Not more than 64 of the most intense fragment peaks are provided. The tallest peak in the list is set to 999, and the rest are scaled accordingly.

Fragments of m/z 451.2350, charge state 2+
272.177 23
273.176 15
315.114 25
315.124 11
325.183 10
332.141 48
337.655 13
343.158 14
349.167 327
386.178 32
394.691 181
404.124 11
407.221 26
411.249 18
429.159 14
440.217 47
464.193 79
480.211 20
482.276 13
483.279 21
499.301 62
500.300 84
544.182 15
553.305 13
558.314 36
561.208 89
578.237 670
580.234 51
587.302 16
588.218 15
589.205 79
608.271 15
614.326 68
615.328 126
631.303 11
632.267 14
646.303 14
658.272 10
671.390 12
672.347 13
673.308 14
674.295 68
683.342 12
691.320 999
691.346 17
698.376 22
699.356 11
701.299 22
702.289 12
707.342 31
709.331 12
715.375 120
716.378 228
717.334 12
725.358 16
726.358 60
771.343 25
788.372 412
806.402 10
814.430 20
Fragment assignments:
m/z 332.141: y2-NH3
m/z 337.655: y5-NH3++
m/z 349.167: y2
m/z 386.178: y6-NH3++
m/z 394.691: y6++
m/z 404.124: int NDC[Propionamide]
m/z 440.217: int PLND
m/z 464.193: y3
m/z 553.305: b5
m/z 561.208: y4-NH3
m/z 578.237: y4
m/z 673.308: y5-H2O
m/z 674.295: y5-NH3
m/z 691.320: y5
m/z 709.331: b6-H2O
m/z 771.343: y6-NH3
m/z 788.372: y6
Top candidate: LPLNDC[Propionamide]R
How sure: near certain
Mods: propionamide on C6; Molecular formula: C37H64N12O12S; Calculated monoisotopic mass: 900.4487 Da; Precursor error: +7.4 ppm; Cleavages seen: 5 of 6; Protein: Cofilin-2 (CFL2, Q9Y281); Residues: 75-81; Protein's organism: Homo sapiens; Neutral mass: 900.455 Da; Cleavage: one end was not made by the enzyme

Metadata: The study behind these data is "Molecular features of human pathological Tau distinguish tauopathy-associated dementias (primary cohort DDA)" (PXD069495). Taxon: Homo sapiens. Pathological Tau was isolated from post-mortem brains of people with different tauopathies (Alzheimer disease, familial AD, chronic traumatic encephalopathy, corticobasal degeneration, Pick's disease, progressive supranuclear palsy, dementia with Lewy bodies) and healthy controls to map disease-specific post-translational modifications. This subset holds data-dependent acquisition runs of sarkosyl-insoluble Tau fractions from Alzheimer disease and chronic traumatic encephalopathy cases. The sample: material: cerebral cortex; clinical group: Alzheimer disease; extract: sarkosyl-insoluble fraction. The peptides come from proteins digested with trypsin. The spectra were recorded on timsTOF Pro.